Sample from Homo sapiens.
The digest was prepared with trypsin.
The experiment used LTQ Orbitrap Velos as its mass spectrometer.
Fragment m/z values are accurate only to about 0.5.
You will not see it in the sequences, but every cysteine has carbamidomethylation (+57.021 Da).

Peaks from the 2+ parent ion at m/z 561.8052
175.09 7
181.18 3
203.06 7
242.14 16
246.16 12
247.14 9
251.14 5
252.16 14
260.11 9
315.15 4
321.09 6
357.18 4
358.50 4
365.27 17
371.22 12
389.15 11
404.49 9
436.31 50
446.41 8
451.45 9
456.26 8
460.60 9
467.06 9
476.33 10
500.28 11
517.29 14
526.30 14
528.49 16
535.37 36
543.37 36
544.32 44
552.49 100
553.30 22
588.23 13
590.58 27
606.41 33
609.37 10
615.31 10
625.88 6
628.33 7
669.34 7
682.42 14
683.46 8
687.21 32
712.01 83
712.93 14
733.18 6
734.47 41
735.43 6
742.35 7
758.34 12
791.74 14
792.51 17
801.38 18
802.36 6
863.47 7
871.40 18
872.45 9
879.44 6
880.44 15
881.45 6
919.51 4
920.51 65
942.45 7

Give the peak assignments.
y1 +R(+6) at 181.18; y2 +A at 252.16; y3 +L at 365.27; y4 +A at 436.31; y5 +V at 535.37; y6 +A at 606.41; y7 +Q at 734.47; y8 +E at 863.47; y9 +G at 920.51; y10^2 +M at 526.30; b2 +AM at 203.06; b3 +G at 260.11; b4 +E at 389.15; b5 +Q at 517.29; b6 +A at 588.23; b7 +V at 687.21; b8 +A at 758.34; b9 +L at 871.40; b10 +A at 942.45; b3-H2O at 242.14; b4-H2O at 371.22; b5-NH3 at 500.28; b7-H2O at 669.34; a2 at 175.09; prec-H2O^2 at 552.49; y7 M+1 at 735.43; b9 M+1 at 872.45

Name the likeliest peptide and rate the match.
AMGEQAVALAR(+6) (0.99)